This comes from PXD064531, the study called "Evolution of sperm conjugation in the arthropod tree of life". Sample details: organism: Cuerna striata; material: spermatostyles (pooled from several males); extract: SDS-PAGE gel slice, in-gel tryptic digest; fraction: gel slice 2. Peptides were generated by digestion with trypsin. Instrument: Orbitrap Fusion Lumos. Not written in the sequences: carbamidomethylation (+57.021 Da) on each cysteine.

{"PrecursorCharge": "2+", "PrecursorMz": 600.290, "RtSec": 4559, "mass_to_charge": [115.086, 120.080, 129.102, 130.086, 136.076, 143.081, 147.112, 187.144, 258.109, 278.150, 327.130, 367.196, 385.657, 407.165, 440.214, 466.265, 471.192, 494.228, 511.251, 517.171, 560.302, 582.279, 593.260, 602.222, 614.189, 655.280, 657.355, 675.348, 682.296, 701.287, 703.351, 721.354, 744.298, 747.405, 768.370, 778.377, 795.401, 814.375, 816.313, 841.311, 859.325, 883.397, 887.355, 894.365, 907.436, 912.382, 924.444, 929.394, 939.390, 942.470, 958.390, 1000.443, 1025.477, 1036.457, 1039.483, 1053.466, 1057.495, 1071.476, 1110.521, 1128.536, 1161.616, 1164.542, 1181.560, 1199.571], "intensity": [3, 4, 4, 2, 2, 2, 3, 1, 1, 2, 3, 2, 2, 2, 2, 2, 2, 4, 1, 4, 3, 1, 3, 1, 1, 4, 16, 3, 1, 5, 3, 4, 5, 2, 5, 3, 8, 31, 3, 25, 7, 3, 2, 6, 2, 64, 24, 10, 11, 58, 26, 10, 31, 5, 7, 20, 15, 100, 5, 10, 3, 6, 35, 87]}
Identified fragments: no assignments
Matches: unidentified
Neutral mass: 1198.565 Da